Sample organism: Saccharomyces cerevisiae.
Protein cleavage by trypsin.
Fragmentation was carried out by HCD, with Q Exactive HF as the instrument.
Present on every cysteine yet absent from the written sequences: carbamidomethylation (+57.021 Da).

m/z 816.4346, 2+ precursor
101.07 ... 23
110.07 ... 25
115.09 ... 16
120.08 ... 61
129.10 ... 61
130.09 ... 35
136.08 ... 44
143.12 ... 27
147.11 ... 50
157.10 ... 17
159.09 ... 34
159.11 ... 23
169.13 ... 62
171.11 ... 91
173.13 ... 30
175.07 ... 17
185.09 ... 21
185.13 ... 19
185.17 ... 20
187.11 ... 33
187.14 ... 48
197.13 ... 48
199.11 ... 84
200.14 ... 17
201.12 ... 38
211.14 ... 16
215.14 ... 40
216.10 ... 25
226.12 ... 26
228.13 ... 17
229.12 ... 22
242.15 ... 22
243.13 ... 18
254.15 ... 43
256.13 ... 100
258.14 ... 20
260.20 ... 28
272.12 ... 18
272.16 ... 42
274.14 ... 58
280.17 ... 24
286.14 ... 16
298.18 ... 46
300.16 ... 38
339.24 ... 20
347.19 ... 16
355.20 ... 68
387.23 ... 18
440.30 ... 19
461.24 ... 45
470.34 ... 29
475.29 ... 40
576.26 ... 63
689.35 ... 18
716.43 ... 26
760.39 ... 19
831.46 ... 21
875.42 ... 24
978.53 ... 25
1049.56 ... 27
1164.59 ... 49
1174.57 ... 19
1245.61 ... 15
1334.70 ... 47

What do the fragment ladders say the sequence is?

Converting the precursor at m/z 816.4346 (2+) to neutral mass gives 1630.855 Da.

y-ion ladder, read starting at the C-terminus, from H2O plus a proton (19.018):
y1 147.11: +128.09 = K
y2 260.20: +113.09 = L/I
y4 475.29: +215.09 = a gap that could be N + T, or Q + S
y6 716.43: +241.14 = a gap that could be L/I + Q
y7 831.46: +115.03 = D
y8 978.53: +147.07 = F
y9 1049.56: +71.03 = A
y10 1164.59: +115.03 = D
y12 1334.70: +170.11 = a gap that could be A + V, or G + L/I
MH+ minus the last y ion: 297.16 = unidentified residues

Reading the b ions from the N-terminus, with a proton (1.007) as the start:
b2 199.11: +198.10 = a gap that could be P + T
b3 298.18: +99.07 = V
b4 355.20: +57.02 = G

Given the precursor mass, the b ion at 355.20 and the y ion at 1164.59 break bonds that are 113.08 apart: L/I

That gives {198.10}VGLDAFD{241.14}{215.09}LK; these steps do not settle the rest. Leu and Ile weigh the same, so both are written L.

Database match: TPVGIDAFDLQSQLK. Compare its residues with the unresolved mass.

198.10 = TP (calculated 198.100)
241.14 = LQ (calculated 241.143)
215.09 = SQ (calculated 215.091)
The whole peptide comes to 1630.857 Da, against 1630.855 measured.

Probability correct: 99%
Identified fragments: a2 = 171.11, b2 = 199.11, b4 = 355.20, F immonium = 120.08, y1-H2O = 129.10, y1 = 147.11, y10 = 1164.59, y12 = 1334.70, b3 = 298.18, internal-PVG = 254.15, y4 = 475.29, internal-IDA = 300.16, y1-NH3 = 130.09, y2 = 260.20, y9 = 1049.56, y6 = 716.43, y8 = 978.53, b3-H2O = 280.17, Q immonium = 101.07, y7 = 831.46, internal-GID = 286.14